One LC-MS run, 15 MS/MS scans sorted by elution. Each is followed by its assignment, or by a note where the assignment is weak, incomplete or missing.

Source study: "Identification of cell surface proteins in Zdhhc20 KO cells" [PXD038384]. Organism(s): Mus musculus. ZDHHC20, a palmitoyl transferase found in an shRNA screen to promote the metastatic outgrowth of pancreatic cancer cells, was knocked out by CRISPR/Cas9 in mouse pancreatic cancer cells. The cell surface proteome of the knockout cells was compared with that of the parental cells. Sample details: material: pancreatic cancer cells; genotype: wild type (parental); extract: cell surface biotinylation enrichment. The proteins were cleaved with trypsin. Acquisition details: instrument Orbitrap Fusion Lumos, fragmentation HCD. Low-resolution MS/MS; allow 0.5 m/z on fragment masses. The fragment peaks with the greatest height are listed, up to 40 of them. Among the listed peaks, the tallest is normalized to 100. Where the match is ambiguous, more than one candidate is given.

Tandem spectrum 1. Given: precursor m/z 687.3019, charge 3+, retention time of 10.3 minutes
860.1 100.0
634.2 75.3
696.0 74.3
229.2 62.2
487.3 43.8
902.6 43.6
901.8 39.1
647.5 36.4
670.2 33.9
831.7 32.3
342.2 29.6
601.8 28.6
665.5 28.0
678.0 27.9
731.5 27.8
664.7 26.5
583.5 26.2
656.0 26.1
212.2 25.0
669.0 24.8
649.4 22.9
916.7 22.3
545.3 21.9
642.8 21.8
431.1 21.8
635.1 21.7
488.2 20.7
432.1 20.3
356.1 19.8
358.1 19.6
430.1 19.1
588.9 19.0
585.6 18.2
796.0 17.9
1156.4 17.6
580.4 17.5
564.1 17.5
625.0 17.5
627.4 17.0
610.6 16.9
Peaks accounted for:
y(4)	487.3
y(10)	1156.4
y(11)++	647.5
y(12)++	696.0
y(13)++	731.5
y(14)++	796.0
y(15)++	831.7
y(16)++	860.1
y(17)++	916.7
y(18)+++	649.4
b(2)	229.2
b(3)	342.2
b(7)	670.2
b(2)-NH3	212.2
What it could be:
#1 NNLGAEAPHQN(+0.98)GECHPNEK, probability 0.45
#2 NNLGAEAPHQNGECHPN(+0.98)EK, probability 0.25
#3 NNLGAEAPHQ(+0.98)NGECHPNEK, probability 0.10
The site of the modification is ambiguous.

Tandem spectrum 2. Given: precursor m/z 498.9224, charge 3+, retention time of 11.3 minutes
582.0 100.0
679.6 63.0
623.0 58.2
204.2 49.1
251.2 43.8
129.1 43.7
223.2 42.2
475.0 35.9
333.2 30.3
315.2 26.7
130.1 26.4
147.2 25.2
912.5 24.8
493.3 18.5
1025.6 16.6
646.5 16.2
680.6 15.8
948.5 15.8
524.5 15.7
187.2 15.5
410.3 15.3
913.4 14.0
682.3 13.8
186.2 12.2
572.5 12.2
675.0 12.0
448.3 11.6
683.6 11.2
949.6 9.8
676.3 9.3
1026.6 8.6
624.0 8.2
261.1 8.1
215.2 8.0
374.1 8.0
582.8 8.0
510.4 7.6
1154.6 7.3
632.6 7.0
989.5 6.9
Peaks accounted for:
y(1)	147.2
y(2)	204.2
y(3)	333.2
y(4)	448.3
y(6)	676.3
y(9)	989.5
y(11)++	623.0
y(12)++	679.6
b(2)	251.2
b(7)++	410.3
b(8)	948.5
b(8)++	475.0
b(9)++	524.5
b(10)++	582.0
b(11)++	646.5
b(12)++	675.0
y(1)-H2O	129.1
y(2)-H2O	186.2
y(2)-NH3	187.2
y(3)-H2O	315.2
a(2)	223.2
p-H2O+++	493.3
b(8) 13C	949.6
What it could be:
#1 HLVRPTDEVDEGK, probability 0.99

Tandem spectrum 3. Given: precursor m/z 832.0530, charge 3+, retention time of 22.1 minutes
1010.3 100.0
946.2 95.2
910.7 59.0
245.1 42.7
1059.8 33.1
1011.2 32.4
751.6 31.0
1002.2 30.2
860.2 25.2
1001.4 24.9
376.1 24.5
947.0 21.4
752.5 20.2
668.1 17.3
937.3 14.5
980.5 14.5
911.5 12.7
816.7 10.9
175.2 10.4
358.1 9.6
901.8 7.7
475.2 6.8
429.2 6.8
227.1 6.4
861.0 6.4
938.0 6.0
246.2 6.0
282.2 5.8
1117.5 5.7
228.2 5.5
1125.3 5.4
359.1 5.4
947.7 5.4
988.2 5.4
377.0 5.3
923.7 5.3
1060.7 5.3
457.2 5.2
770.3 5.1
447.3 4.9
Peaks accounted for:
y(1)	175.2
y(9)	980.5
y(10)	1117.5
y(14)++	816.7
y(15)++	860.2
y(16)++	910.7
y(17)++	946.2
y(18)++	1010.3
y(19)++	1059.8
y(20)++	1125.3
b(2)	245.1
b(3)	376.1
b(4)	475.2
b(2)-H2O	227.1
b(3)-H2O	358.1
b(4)-H2O	457.2
a(4)	447.3
y(18)-H2O+++ or y(18)-NH3+++	668.1
y(6) or y(13)++	751.6
y(17)-H2O++ or y(17)-NH3++	937.3
y(18)-H2O++ or y(18)-NH3++	1001.4
b(3) 13C	377.0
What it could be:
#1 EDMVQATSETRQHGGDLTNTFR at M+1, probability 0.95

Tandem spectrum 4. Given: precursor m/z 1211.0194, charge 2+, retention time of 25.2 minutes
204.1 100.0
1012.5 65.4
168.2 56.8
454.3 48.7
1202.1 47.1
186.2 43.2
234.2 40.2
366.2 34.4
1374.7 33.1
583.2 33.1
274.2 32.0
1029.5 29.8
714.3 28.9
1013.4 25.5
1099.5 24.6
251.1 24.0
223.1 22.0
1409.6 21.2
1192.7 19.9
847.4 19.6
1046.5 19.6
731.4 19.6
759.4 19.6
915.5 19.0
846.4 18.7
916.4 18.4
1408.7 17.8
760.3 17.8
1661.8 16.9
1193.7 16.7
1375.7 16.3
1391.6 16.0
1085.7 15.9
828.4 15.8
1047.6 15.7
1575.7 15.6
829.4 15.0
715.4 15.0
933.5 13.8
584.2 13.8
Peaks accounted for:
y(2)	234.2
y(4)	454.3
y(5)	583.2
y(6)	714.3
y(7)	828.4
y(8)	915.5
y(9)	1012.5
y(10)	1099.5
y(13)	1374.7
y(16)	1661.8
b(2)	251.1
b(8)	847.4
b(14)	1409.6
b(10)-H2O	1029.5
b(14)-H2O	1391.6
b(16)-H2O	1575.7
a(2)	223.1
p-H2O++	1202.1
y(5) 13C	584.2
y(6) 13C	715.4
y(9) 13C	1013.4
y(13) 13C	1375.7
What it could be:
#1 SYIGSN(+0.98)HSSLGSMSPSNMEGYSK, probability 0.80

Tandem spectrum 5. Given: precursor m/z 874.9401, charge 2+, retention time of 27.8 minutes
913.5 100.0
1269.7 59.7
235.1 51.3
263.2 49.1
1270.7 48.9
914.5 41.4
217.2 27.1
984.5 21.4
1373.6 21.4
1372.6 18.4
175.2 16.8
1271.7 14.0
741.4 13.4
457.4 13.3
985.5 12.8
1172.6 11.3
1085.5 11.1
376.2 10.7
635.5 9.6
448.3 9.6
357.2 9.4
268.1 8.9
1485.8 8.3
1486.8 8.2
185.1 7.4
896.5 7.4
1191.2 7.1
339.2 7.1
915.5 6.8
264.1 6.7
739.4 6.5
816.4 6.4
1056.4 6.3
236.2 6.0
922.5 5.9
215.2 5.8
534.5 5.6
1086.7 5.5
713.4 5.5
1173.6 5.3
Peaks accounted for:
y(1)	175.2
y(4)	448.3
y(8)	816.4
y(9)	913.5
y(9)++	457.4
y(10)	984.5
y(11)	1085.5
y(12)	1172.6
y(13)	1269.7
y(13)++	635.5
y(14)	1372.6
y(15)	1485.8
b(2)	263.2
b(3)	376.2
y(7)-H2O	741.4
y(9)-NH3	896.5
y(11)-H2O++	534.5
a(2)	235.1
y(9) 13C	914.5
y(10) 13C	985.5
y(11) 13C	1086.7
y(12) 13C	1173.6
y(13) 13C	1270.7
y(15) 13C	1486.8
What it could be:
#1 YVLCPSTAPGPTLSADR at M+1, probability 0.99

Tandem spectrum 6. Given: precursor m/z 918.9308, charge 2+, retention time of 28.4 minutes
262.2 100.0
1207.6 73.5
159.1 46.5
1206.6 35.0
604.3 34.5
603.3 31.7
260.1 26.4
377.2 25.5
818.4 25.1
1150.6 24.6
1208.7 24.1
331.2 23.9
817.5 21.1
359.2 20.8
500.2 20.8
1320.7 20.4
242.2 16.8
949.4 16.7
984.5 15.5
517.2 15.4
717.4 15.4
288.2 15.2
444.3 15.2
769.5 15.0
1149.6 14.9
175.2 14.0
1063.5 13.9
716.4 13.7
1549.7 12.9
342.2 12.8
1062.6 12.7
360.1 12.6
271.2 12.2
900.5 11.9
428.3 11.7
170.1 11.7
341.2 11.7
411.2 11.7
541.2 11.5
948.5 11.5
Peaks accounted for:
y(1)	175.2
y(2)	262.2
y(3)	377.2
y(6)	604.3
y(7)	717.4
y(8)	818.4
y(9)	949.4
y(10)	1063.5
y(11)	1150.6
y(12)	1207.6
y(13)	1320.7
y(15)	1549.7
b(2)	288.2
b(4)	517.2
y(3)-H2O	359.2
b(2)-NH3	271.2
b(4)-NH3	500.2
a(2)	260.1
y(12) 13C	1208.7
What it could be:
#1 WTNDLGSNMTIGAVN(+0.98)SR, probability 0.98

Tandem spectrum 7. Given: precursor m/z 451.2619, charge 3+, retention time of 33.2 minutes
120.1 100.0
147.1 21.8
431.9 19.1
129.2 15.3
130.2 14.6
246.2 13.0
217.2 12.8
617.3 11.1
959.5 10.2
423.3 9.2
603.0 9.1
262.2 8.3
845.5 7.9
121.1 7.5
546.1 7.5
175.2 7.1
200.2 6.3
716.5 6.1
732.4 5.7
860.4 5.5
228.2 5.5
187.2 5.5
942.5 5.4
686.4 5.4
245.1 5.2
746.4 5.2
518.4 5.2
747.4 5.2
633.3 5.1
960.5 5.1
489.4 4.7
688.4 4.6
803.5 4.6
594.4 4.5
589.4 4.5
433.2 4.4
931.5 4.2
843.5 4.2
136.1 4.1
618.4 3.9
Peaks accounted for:
y(1)	147.1
y(2)	246.2
y(7)++	431.9
y(8)++	489.4
y(9)++	546.1
y(10)++	603.0
b(2)	262.2
y(1)-H2O	129.2
y(2)-H2O	228.2
y(8)-H2O	959.5
b(2)-NH3	245.1
y(7)-NH3++ or y(7)-H2O++	423.3
imm F	120.1
y(8)-H2O 13C	960.5
What it could be:
#1 FNLDTRFLVVK, probability 0.99

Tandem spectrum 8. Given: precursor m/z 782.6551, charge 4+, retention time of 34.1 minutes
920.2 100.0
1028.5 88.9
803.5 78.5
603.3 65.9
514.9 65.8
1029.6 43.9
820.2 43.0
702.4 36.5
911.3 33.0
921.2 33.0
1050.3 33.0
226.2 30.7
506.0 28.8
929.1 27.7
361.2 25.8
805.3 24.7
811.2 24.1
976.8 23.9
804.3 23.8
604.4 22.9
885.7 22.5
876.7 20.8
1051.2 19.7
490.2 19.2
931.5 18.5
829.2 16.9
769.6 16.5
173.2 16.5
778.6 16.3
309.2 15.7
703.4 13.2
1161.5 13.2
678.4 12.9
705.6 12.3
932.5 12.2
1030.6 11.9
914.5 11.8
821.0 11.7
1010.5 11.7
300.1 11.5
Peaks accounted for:
y(3)	361.2
y(4)	490.2
y(5)	603.3
y(6)	702.4
y(7)	803.5
y(8)	931.5
y(9)	1028.5
y(9)++	514.9
b(10)	1161.5
b(12)++	678.4
b(14)++	778.6
b(15)++	829.2
b(16)++	885.7
b(17)++	929.1
b(19)++	1050.3
y(8)-NH3	914.5
y(9)-H2O	1010.5
b(3)-H2O	300.1
b(15)-H2O++	820.2
b(16)-H2O++	876.7
b(17)-H2O++	920.2
b(18)-H2O++	976.8
y(5) 13C	604.4
y(6) 13C	703.4
y(7) 13C	804.3
y(8) 13C	932.5
y(9) 13C	1029.6
What it could be:
#1 ETSIELDVHHPPTVTLSIEPQTVLEGER at M+1, probability 0.90

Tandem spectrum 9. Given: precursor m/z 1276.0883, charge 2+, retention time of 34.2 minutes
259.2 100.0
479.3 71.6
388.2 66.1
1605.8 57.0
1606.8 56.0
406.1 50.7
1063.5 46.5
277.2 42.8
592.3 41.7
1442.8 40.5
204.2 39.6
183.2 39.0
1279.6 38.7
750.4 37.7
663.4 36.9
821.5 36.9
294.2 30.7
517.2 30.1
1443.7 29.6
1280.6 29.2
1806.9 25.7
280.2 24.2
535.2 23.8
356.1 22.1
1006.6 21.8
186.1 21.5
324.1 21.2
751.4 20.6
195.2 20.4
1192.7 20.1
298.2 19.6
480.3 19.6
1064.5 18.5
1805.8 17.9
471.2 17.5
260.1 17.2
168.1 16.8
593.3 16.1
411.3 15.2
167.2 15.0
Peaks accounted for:
y(2)	294.2
y(4)	479.3
y(5)	592.3
y(6)	663.4
y(7)	750.4
y(8)	821.5
y(10)	1006.6
y(11)	1063.5
y(12)	1192.7
y(13)	1279.6
y(14)	1442.8
y(15)	1605.8
y(17)	1805.8
b(2)	277.2
b(3)	406.1
b(4)	535.2
b(2)-H2O	259.2
b(3)-H2O	388.2
b(4)-H2O	517.2
y(4) 13C	480.3
y(5) 13C	593.3
y(7) 13C	751.4
y(11) 13C	1064.5
y(13) 13C	1280.6
y(14) 13C	1443.7
y(15) 13C	1606.8
What it could be:
#1 EM(+15.99)EEPISIYYSEGGQASAIGQFK at M+1, probability 0.99

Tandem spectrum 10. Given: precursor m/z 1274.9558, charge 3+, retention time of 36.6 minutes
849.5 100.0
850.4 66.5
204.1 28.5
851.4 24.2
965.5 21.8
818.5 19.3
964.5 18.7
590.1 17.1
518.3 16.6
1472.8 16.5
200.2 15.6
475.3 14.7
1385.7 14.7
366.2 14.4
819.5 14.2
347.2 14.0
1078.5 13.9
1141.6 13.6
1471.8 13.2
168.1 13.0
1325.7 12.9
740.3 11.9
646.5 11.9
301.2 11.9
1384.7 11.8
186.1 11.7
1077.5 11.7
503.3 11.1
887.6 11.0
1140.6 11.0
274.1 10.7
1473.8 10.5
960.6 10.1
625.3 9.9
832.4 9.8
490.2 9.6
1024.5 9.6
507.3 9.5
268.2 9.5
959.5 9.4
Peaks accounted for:
y(3)	347.2
y(4)	475.3
y(7)	849.5
y(8)	964.5
y(9)	1077.5
y(12)	1384.7
y(13)	1471.8
b(2)	200.2
b(3)	301.2
b(7)	818.5
b(11)	1140.6
y(7)-NH3	832.4
b(19)-H2O++	965.5
y(7) 13C	850.4
What it could be:
#1 AQTPPWHPPGAPSPGLLQDSDSLSGSYLDPNYQSIK at M+2, probability 0.85

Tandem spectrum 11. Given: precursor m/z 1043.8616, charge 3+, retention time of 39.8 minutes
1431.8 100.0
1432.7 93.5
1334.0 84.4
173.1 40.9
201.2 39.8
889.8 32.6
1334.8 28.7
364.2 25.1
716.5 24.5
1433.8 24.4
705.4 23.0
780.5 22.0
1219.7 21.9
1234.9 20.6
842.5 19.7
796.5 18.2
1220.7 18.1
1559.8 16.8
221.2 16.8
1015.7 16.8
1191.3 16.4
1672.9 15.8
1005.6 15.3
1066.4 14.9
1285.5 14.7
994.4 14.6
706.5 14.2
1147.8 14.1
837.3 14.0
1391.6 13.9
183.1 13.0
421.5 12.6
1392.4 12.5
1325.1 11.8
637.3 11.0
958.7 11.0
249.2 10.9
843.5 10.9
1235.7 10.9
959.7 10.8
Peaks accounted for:
y(6)	705.4
y(7)	842.5
y(8)	1005.6
y(10)	1219.7
y(12)	1431.8
y(12)++	716.5
y(13)	1559.8
y(13)++	780.5
y(14)	1672.9
y(14)++	837.3
y(17)++	1015.7
y(18)++	1066.4
y(19)++	1147.8
y(20)++	1191.3
y(21)++	1234.9
y(22)++	1285.5
y(23)++	1334.0
y(23)+++	889.8
y(24)++	1391.6
b(2)	201.2
b(2)-H2O	183.1
a(2)	173.1
y(7) 13C	843.5
y(10) 13C	1220.7
y(12) 13C	1432.7
What it could be:
#1 VTFDPTSSYTLEDLKPDTLYHFQLAAR at M+1, probability 0.99

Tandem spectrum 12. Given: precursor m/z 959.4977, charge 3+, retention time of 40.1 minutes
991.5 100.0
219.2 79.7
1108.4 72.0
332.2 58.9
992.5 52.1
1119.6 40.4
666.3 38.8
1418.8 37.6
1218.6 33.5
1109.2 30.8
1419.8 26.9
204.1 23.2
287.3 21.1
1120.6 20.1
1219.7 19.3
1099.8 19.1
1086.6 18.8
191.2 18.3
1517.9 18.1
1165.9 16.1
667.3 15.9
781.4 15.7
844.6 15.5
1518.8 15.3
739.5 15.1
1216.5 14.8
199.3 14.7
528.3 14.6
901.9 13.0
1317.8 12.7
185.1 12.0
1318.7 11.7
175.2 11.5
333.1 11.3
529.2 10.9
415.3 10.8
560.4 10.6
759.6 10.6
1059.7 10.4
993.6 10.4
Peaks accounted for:
y(1)	175.2
y(5)	666.3
y(6)	781.4
y(8)	991.5
y(9)	1119.6
y(9)++	560.4
y(10)	1218.6
y(11)	1317.8
y(12)	1418.8
y(13)	1517.9
y(13)++	759.6
y(15)++	844.6
y(16)++	901.9
y(20)++	1108.4
y(20)+++	739.5
y(21)++	1165.9
y(22)++	1216.5
b(2)	219.2
b(3)	332.2
y(20)-H2O++	1099.8
b(5)-H2O	528.3
a(2)	191.2
y(5) 13C	667.3
y(8) 13C	992.5
y(9) 13C	1120.6
y(10) 13C	1219.7
y(11) 13C	1318.7
y(12) 13C	1419.8
y(13) 13C	1518.8
What it could be:
#1 FAILTDPNSN(+0.98)DGLVTVVKPIDFETNR, probability 0.45
#2 FAILTDPN(+0.98)SNDGLVTVVKPIDFETNR, probability 0.30
#3 FAILTDPNSNDGLVTVVKPIDFETNR at M+1, probability 0.20

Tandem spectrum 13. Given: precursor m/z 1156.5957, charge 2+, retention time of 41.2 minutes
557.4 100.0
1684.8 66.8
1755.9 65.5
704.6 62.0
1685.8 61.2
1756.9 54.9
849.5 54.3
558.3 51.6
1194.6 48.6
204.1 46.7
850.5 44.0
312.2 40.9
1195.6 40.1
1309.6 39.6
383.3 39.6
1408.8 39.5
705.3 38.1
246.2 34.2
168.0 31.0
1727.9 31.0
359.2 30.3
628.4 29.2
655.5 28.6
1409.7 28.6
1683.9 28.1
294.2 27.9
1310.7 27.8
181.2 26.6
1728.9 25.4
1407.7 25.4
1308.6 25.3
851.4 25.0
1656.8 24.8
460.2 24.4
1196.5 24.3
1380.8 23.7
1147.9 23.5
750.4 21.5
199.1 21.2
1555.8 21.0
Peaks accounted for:
y(2)	246.2
y(3)	359.2
y(4)	460.2
y(5)	557.4
y(6)	628.4
b(6)	750.4
b(7)	849.5
b(10)	1194.6
b(11)	1309.6
b(11)++	655.5
b(12)	1408.8
b(13)	1555.8
b(14)	1684.8
b(15)	1755.9
a(12)	1380.8
a(14)	1656.8
p-H2O++	1147.9
b(10) 13C	1195.6
b(11) 13C	1310.7
b(12) 13C	1409.7
b(14) 13C	1685.8
b(15) 13C	1756.9
What it could be:
#1 RFVCMLVTEDN(+0.98)VFEAPTLVK, probability 0.65
#2 RFVCMLVTEDNVFEAPTLVK at M+1, probability 0.25
Either deamidation, or the instrument picked a heavier isotope.

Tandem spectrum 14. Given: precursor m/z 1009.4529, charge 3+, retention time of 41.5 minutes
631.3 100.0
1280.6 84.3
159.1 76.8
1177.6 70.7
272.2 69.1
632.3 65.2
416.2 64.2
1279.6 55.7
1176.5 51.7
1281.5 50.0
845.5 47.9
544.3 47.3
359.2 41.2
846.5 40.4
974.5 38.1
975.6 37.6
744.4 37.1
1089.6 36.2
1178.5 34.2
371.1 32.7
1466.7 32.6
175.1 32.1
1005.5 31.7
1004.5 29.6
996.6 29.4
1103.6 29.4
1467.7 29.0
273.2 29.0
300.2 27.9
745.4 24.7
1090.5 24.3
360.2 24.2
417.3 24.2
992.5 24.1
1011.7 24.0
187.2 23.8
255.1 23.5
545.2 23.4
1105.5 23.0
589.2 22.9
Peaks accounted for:
y(1)	175.1
y(2)	272.2
y(3)	359.2
y(4)	416.2
y(5)	544.3
y(6)	631.3
y(7)	744.4
y(8)	845.5
y(9)	974.5
y(10)	1089.6
y(11)	1176.5
y(12)	1279.6
y(19)++	1011.7
b(6)	589.2
b(10)	1004.5
y(2)-NH3	255.1
b(11) or y(21)++	1103.6
imm W	159.1
y(4) 13C	417.3
y(10) 13C	1090.5
What it could be:
#1 GVNSCQQCLAVSPVCAWCSDETLSQGSPR at M+1, probability 0.98

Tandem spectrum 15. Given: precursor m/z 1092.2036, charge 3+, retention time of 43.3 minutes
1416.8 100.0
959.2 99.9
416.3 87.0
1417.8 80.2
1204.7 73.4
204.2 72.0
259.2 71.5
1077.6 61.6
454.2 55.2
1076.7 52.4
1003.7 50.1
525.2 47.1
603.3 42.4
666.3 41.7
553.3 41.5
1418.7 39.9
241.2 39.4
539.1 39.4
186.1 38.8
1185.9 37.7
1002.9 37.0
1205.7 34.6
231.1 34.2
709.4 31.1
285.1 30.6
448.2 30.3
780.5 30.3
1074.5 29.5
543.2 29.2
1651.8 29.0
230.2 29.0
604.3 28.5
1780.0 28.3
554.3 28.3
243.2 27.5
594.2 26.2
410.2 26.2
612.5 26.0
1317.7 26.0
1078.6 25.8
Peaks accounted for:
y(4)	416.3
y(5)	553.3
y(6)	666.3
y(10)	1076.7
y(10)++	539.1
y(11)	1205.7
y(11)++	603.3
y(13)	1417.8
y(13)++	709.4
y(15)	1651.8
y(17)	1780.0
y(17)+++	594.2
y(22)++	1185.9
b(2)	259.2
b(6)	543.2
b(5)-H2O	454.2
b(6)-H2O	525.2
a(2)	231.1
y(13) 13C	1418.7
What it could be:
#1 EEVGGAVYVFMNQAGASFPDQ(+0.98)PSLLLHGPSR, probability 0.65